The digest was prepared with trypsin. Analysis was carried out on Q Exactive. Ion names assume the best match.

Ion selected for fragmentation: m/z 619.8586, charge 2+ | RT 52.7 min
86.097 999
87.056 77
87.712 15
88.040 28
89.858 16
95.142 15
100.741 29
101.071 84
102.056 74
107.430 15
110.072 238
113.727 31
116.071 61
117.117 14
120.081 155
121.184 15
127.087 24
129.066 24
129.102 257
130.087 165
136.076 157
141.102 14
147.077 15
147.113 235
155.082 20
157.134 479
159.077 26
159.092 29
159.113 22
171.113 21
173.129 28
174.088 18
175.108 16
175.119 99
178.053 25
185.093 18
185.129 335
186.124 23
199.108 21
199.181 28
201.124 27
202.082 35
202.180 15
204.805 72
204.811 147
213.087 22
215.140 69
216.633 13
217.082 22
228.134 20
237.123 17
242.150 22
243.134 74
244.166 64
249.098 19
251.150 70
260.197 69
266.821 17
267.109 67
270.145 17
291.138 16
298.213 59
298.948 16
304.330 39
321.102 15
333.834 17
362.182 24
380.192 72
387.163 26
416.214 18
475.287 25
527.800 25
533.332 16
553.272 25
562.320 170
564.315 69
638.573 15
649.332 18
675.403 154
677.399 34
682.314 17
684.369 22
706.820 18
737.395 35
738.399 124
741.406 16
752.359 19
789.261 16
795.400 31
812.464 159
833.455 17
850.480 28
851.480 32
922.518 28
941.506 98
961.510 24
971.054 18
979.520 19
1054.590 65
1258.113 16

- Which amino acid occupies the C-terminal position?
  K = lysine.

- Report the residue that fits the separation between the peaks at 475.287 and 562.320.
  Between the peaks lies a gap of 87.033, matching serine (S), for which the residue mass is 87.032.

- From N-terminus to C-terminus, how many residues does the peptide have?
  11 residues in total.

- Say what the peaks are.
  147.113 y1
260.197 y2
475.287 y4
562.320 y5
675.403 y6
812.464 y7
941.506 y8
1054.590 y9
527.800 y9(2+)
185.129 b2
298.213 b3
564.315 b5
677.399 b6
979.520 b9
129.102 y1-H2O
130.087 y1-NH3
833.455 b8-H2O
961.510 b9-H2O
157.134 a2
173.129 LS-CO internal
201.124 LS internal
215.140 IE-CO internal
242.150 QL internal
243.134 IE internal
249.098 EH-H2O internal
251.150 HL internal
267.109 EH internal
362.182 IEH-H2O internal
380.192 IEH internal
416.214 LSSQ internal
86.097 immonium L/I
101.071 immonium Q
102.056 immonium E
110.072 immonium H

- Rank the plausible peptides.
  {"AIIEHLSSQLK": 0.99}

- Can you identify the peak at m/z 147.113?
  Ion: y1. m/z: 147.113. Corresponds to the last residue (K), charge 1+.

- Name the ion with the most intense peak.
  Identity of m/z 86.097: immonium L/I - the immonium ion of leucine or isoleucine.